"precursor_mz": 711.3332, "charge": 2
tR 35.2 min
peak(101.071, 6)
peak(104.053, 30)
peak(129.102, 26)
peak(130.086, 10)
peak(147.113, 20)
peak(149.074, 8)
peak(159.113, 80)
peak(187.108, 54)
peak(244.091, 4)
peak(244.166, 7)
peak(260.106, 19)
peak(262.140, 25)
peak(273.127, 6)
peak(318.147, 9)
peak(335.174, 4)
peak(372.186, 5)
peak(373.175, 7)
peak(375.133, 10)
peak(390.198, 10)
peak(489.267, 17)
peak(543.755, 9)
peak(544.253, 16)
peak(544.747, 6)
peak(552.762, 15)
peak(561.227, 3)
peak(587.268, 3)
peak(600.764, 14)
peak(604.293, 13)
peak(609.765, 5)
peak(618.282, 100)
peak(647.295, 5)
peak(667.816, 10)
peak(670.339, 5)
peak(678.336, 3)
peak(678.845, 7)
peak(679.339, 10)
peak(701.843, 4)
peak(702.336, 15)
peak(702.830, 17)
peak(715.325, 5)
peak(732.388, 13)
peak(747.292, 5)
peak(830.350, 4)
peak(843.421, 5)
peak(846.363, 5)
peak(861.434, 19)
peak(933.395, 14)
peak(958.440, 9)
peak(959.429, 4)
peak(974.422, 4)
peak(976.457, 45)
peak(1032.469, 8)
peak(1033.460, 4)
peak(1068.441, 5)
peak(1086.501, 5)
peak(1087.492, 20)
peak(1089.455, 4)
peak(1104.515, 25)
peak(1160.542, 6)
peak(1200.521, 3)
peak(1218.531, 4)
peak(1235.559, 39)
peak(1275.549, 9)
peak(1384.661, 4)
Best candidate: SVMQDEKDVQDK
Confidence: high
Elemental formula: C57H96N16O24S
Error: +1.0 ppm
Explained intensity: 82%
Cleavages seen: 11 of 11
Measured neutral mass: 1420.652 Da
Residues the ladder does not order: none
Peak annotations:
- y1, 147.11
- y2, 262.14
- y3, 390.20
- y4, 489.27
- y5, 604.29
- y6, 732.39
- y7, 861.43
- y8, 976.46
- y9, 1104.52
- y9^2+, 552.76
- y10, 1235.56
- y10^2+, 618.28
- y11^2+, 667.82
- b2, 187.11
- b3, 318.15
- b8, 933.40
- b9, 1032.47
- b11, 1275.55
- y1-18, 129.10
- y1-17, 130.09
- y3-18, 372.19
- y3-17, 373.18
- y5-17, 587.27
- y7-18, 843.42
- y8-18, 958.44
- y8-17, 959.43
- y9-18, 1086.50
- y9-17, 1087.49
- y9-18^2+, 543.76
- y9-17^2+, 544.25
- y10-17, 1218.53
- y10-17^2+, 609.77
- a2, 159.11
- internal QD, 244.09
- internal MQ, 260.11
- internal MQD, 375.13
- immonium Q, 101.07
- immonium M, 104.05

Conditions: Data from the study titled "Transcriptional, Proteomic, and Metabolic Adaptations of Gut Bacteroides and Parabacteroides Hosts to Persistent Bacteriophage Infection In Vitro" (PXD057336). Protease used: trypsin. Run on Orbitrap Exploris 480, fragmented with HCD.